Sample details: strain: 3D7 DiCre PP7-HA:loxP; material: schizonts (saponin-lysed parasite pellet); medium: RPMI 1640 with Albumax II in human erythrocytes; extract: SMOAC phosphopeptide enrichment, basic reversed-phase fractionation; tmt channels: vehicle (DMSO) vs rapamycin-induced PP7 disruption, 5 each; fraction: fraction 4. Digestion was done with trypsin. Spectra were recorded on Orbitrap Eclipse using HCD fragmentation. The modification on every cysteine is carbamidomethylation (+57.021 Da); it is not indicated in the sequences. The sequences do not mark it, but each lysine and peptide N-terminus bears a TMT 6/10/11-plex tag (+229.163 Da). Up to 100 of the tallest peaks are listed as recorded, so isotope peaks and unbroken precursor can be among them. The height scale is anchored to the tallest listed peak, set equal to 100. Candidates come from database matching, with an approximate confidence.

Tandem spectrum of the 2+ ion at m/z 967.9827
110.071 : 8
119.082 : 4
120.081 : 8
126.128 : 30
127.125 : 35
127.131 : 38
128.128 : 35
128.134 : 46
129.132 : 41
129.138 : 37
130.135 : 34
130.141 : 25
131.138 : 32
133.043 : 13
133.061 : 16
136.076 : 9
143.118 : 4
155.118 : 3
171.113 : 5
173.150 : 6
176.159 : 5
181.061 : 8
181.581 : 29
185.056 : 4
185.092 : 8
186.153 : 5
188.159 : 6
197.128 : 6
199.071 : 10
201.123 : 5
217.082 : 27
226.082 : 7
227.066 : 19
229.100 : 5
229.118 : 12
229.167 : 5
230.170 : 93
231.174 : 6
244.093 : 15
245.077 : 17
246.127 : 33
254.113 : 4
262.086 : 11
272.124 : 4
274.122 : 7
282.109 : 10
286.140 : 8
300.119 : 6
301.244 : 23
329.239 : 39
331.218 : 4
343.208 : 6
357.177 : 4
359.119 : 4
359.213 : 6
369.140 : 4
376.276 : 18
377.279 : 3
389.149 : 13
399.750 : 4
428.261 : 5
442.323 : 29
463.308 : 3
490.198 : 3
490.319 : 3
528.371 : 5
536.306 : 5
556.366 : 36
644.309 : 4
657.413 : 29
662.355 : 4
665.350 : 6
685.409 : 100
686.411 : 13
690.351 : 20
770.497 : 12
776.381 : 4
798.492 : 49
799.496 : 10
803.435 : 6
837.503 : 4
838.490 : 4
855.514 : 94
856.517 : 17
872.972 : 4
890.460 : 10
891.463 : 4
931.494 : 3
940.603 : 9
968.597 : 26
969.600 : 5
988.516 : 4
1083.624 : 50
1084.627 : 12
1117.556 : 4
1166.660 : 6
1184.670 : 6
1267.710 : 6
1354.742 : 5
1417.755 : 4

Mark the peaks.
y1+ 133.061, b1+ 329.239, b2+ 442.323, b3+ 556.366, b4+ 685.409, b5+ 798.492, b6+ 855.514, b8+ 1083.624, b9+ 1184.670, y2-H2O+ 244.093, y2-NH3+ 245.077, y3-H2O+ 359.119, b6-H2O+ 837.503, b6-NH3+ 838.490, b9-H2O+ 1166.660, b10-H2O+ 1267.710, a1+ 301.244, a3+ 528.371, a4+ 657.413, a5+ 770.497, internal LG-CO 143.118, internal LG 171.113, internal DT-H2O 199.071, internal LD-CO 201.123, internal DT 217.082, internal LD 229.118, internal CI-CO 246.127, internal TC 262.086, internal CI 274.122, internal GLD 286.140, internal LNE 357.177, internal CID 389.149, internal TCID 490.198, Imm-C(cam) 133.043, tag ion 230.170, tag reporter 126.128, tag reporter 127.125, tag reporter 127.131, tag reporter 128.128, tag reporter 128.134, tag reporter 129.132, tag reporter 129.138, tag reporter 130.135, tag reporter 130.141, tag reporter 131.138, tag ion isotope 231.174, b4+ isotope 686.411, b5+ isotope 799.496, b6+ isotope 856.517, b8+ isotope 1084.627

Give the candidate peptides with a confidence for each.
VLNELGLDTTCIDEN, probability 99%

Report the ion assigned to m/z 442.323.
m/z 442.323, ion b2+, the first 2 residues (VL), charge 1+.